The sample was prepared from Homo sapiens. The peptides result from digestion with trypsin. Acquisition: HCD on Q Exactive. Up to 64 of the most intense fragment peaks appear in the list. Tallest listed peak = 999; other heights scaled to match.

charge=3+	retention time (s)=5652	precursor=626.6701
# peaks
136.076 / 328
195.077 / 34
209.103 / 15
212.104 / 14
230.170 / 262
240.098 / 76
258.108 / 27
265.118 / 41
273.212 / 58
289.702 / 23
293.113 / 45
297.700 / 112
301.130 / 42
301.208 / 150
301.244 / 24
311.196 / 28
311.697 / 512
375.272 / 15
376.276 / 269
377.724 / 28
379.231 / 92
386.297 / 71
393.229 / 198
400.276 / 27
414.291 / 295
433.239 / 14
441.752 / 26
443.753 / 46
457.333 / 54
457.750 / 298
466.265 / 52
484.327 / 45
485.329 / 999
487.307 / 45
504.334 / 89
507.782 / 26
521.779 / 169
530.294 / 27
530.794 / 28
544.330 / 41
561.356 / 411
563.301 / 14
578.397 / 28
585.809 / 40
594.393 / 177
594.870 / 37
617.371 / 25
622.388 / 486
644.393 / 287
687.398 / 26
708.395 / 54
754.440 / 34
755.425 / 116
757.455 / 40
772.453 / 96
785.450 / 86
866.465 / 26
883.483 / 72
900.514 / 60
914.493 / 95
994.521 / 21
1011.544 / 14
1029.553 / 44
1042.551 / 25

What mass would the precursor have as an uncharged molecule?
The m/z less the proton mass (1.00728), all multiplied by 3, is 1876.988 Da.

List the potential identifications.
(+229.16)-AIAHYEQQM(+15.99)GQK(+229.16) [confident, 99%]

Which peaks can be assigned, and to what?
y1+	376.276
y2+	504.334
y3+	561.356
y4+	708.395
b1+	301.208
b2+	414.291
b3+	485.329
b4+	622.388
b4++	311.697
b5+	785.450
b5++	393.229
b6+	914.493
b6++	457.750
b7+	1042.551
b7++	521.779
b8++	585.809
y2-NH3+	487.307
y3-NH3+	544.330
y4-CH4SO+	644.393
y5-CH4SO+	772.453
y6-CH4SO+	900.514
y7-CH4SO+	1029.553
a1+	273.212
a2+	386.297
a3+	457.333
a4+	594.393
a5+	757.455
int(AH)	209.103
int(EQ-H2O)	240.098
int(EQ)	258.108
int(YE-CO)	265.118
int(YE)	293.113
int(HY)	301.130
immonium Y	136.076
intact tag	230.170

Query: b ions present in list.
b1, b2, b3, b4, b5, b6, b7 and b8.